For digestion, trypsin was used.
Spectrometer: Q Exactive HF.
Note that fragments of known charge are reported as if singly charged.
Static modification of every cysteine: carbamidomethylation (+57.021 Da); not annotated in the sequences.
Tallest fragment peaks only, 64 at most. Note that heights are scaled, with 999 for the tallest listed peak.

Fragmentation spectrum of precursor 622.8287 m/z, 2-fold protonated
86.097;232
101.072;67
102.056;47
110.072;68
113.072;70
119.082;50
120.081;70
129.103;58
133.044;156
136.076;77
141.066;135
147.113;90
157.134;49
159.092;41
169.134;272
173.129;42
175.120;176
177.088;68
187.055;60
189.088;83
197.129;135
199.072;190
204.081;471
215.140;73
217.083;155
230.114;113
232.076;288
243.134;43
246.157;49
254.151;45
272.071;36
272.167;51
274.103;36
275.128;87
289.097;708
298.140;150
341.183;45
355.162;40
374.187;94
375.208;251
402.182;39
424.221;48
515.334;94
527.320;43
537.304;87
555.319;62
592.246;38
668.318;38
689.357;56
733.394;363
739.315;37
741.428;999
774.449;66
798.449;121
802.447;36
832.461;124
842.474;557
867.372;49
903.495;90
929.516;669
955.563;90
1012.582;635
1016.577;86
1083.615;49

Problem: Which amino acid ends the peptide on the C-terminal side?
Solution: Lysine [K].

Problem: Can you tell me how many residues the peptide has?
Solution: 12 residues.

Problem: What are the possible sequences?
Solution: DTVPVGSTLPMK (confidence 90%)

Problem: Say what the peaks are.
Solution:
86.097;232 [immonium L/I]
101.072;67 [unknown]
102.056;47 [unknown]
110.072;68 [unknown]
113.072;70 [unknown]
119.082;50 [unknown]
120.081;70 [unknown]
129.103;58 [y1-18]
133.044;156 [unknown]
136.076;77 [unknown]
141.066;135 [unknown]
147.113;90 [y1]
157.134;49 [unknown]
159.092;41 [unknown]
169.134;272 [unknown]
173.129;42 [unknown]
175.120;176 [unknown]
177.088;68 [unknown]
187.055;60 [unknown]
189.088;83 [a2]
197.129;135 [unknown]
199.072;190 [b2-18]
204.081;471 [unknown]
215.140;73 [unknown]
217.083;155 [b2]
230.114;113 [unknown]
232.076;288 [unknown]
243.134;43 [unknown]
246.157;49 [unknown]
254.151;45 [int PVG]
272.071;36 [unknown]
272.167;51 [unknown]
274.103;36 [unknown]
275.128;87 [unknown]
289.097;708 [unknown]
298.140;150 [b3-18]
341.183;45 [int PVGS]
355.162;40 [unknown]
374.187;94 [unknown]
375.208;251 [y3]
402.182;39 [unknown]
424.221;48 [unknown]
515.334;94 [unknown]
527.320;43 [unknown]
537.304;87 [unknown]
555.319;62 [int PVGSTL]
592.246;38 [unknown]
668.318;38 [unknown]
689.357;56 [unknown]
733.394;363 [y7]
739.315;37 [unknown]
741.428;999 [unknown]
774.449;66 [unknown]
798.449;121 [unknown]
802.447;36 [unknown]
832.461;124 [y8]
842.474;557 [unknown]
867.372;49 [unknown]
903.495;90 [unknown]
929.516;669 [y9]
955.563;90 [unknown]
1012.582;635 [unknown]
1016.577;86 [unknown]
1083.615;49 [unknown]
Probable co-eluting peptide: CAGLTPEQLVR (2+), giving 175.120 y1, 232.076 b2, 289.097 b3, 402.182 b4, 515.334 y4, 741.428 y6, 842.474 y7, 955.563 y8, 1012.582 y9, 1083.615 y10